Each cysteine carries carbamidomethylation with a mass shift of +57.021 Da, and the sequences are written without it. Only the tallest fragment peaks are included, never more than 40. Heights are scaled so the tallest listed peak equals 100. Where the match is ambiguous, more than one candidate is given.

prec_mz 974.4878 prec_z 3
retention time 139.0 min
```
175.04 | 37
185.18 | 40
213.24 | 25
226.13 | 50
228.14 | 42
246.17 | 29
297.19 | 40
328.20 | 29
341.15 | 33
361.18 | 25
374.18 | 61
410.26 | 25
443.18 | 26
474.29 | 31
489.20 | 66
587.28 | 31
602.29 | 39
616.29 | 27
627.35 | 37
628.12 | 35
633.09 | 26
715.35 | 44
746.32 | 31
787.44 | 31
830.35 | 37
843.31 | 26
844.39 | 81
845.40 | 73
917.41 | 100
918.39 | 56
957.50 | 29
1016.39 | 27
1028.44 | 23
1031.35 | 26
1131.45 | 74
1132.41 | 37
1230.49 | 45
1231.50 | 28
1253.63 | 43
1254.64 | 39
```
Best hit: VLDDTMAVADILTSM(+15.99)VVDVSDLLDQAR, probable, 95%
Modifications: oxidation on M15
Chemical formula: C123H209N31O46S2
Precursor mass error: +0.2 ppm
Matched intensity: 58%
Annotation: y1 = 175.04; y2 = 246.17; y3 = 374.18; y4 = 489.20; y5 = 602.29; y6 = 715.35; y7 = 830.35; y8 = 917.41; y9 = 1016.39; y10 = 1131.45; y11 = 1230.49; y11^2+ = 616.29; b2 = 213.24; b3 = 328.20; b4 = 443.18; b7 = 746.32; b10 = 1031.35; y2-18 = 228.14; a2 = 185.18; y8 isotope = 918.39; y10 isotope = 1132.41; y11 isotope = 1231.50

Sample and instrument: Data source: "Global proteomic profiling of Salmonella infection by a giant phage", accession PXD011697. Species of origin: Salmonella phage SPN3US. enzyme=trypsin. The instrument was Orbitrap Fusion Lumos. The fragment scans are low resolution (about ±0.5 m/z).